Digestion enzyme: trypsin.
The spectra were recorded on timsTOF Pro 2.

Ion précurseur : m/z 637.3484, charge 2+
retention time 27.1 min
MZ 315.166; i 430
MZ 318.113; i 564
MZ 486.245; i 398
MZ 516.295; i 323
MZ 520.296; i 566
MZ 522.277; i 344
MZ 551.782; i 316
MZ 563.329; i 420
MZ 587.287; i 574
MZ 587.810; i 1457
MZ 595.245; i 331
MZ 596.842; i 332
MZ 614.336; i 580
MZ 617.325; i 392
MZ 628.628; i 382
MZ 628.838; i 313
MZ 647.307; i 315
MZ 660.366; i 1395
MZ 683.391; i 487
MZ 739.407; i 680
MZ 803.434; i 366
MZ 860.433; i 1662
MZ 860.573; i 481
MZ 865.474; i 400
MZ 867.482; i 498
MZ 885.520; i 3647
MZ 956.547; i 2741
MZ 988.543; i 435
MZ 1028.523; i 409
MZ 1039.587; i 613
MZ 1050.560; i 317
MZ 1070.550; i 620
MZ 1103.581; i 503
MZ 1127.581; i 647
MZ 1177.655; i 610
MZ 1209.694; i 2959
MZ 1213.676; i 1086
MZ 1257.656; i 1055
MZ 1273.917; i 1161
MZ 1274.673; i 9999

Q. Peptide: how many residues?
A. The peptide has 12 residues.

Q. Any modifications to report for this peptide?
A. Yes. What should be reported: oxidation on M3.

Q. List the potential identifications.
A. VAM[Oxidation]APKPGPYVK, high

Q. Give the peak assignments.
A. 885.52 = y8; 956.55 = y9; 587.81 = y11^2; 660.37 = y6; 1127.58 = b11; 1039.59 = y10-CH4SO; 614.34 = b6; 1103.58 = y10; 563.33 = y5; 1028.52 = b10; 865.47 = b9; 486.25 = b5; 628.84 = parent-NH3^2